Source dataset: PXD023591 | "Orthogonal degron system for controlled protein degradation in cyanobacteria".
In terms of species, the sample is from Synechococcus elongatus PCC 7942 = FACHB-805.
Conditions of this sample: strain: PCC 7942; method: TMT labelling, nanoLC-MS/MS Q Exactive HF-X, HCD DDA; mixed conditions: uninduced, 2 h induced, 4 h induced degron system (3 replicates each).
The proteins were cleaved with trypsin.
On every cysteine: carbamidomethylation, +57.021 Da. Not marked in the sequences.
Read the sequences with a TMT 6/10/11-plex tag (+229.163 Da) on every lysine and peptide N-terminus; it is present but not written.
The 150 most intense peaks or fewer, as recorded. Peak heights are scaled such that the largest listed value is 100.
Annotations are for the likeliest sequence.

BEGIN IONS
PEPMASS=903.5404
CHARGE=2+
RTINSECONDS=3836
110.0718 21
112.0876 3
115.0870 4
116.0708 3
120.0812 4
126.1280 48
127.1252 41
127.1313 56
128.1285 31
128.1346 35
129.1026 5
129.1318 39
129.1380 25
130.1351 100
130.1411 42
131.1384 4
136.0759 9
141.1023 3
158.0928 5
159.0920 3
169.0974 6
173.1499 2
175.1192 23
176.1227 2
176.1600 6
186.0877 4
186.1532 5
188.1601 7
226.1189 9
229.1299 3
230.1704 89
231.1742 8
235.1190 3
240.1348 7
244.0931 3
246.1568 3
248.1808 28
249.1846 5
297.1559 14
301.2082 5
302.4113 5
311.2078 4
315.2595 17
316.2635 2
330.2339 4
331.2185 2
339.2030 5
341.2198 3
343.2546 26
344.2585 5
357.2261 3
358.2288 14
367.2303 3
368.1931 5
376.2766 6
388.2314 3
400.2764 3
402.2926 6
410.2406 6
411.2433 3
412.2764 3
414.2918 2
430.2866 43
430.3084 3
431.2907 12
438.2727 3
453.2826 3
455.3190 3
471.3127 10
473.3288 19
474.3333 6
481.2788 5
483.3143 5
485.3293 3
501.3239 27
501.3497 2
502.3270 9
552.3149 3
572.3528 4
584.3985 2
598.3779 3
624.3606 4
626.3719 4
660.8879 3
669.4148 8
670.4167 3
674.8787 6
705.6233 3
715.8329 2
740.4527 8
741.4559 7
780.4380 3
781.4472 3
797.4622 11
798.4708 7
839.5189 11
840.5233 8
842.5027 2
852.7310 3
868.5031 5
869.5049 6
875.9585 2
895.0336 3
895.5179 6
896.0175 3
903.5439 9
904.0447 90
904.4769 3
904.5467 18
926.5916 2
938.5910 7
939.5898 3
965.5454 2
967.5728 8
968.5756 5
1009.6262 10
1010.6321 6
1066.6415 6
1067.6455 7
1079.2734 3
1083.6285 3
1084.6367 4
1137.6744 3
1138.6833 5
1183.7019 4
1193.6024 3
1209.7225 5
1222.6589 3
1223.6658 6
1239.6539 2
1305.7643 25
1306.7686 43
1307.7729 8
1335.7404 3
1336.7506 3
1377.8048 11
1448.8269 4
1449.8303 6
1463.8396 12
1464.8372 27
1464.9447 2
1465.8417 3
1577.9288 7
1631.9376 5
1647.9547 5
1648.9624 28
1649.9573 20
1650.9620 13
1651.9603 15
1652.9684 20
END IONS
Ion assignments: y1 (175.12), y2 (246.16), y4 (388.23), y6 (572.35), y8 (797.46), y9 (868.50), y10 (967.57), y11 (1066.64), y12 (1137.67), y16 (1463.84), b1 (343.25), b2 (430.29), b3 (501.32), b4 (598.38), b5 (669.41), b6 (740.45), b7 (839.52), b8 (938.59), b9 (1009.63), b12 (1305.76), y1-NH3 (158.09), y2-NH3 (229.13), y8-NH3 (780.44), b2-H2O (412.28), b3-H2O (483.31), a1 (315.26), a2 (402.29), a3 (473.33), parent-NH3++ (895.03), parent++ (903.54), internal-APA (240.13), internal-APQ (297.16), internal-PAAV (339.20), internal-AAVV (341.22), internal-APQA (368.19), internal-PQAI (410.24), internal-PAAVV (438.27), internal-PQAIA (481.28), internal-PQAIAA (552.31), imm R-NH3 (112.09), intact tag (230.17), reporter ion (126.13), reporter ion (127.13), reporter ion (127.13), reporter ion (128.13), reporter ion (128.13), reporter ion (129.13), reporter ion (129.14), reporter ion (130.14), reporter ion (130.14), reporter ion (131.14), y1 M+1 (176.12), intact tag M+1 (231.17), a1 M+1 (316.26), b1 M+1 (344.26), internal-PQAI M+1 (411.24), b2 M+1 (431.29), a3 M+1 (474.33), b3 M+1 (502.33), b5 M+1 (670.42), b6 M+1 (741.46), y8-NH3 M+1 (781.45), y8 M+1 (798.47), b7 M+1 (840.52), b8 M+1 (939.59), y10 M+1 (968.58), b9 M+1 (1010.63), y11 M+1 (1067.65)
Ranked matches:
  LSAPAAVVAPQAIAAAR - almost certain, 99%
Modifications: only the fixed ones; Monoisotopic mass: 1805.0726 Da; Share of listed intensity explained: 61%; Backbone bonds with an ion: 14 of 16; Source protein: Branched-chain amino-acid ABC transport system periplasmic binding protein (SEA0029, Q935X0); Position in protein: 153-169; Neutral mass: 1805.066 Da; Order not fixed by the main ion series: P10-Q11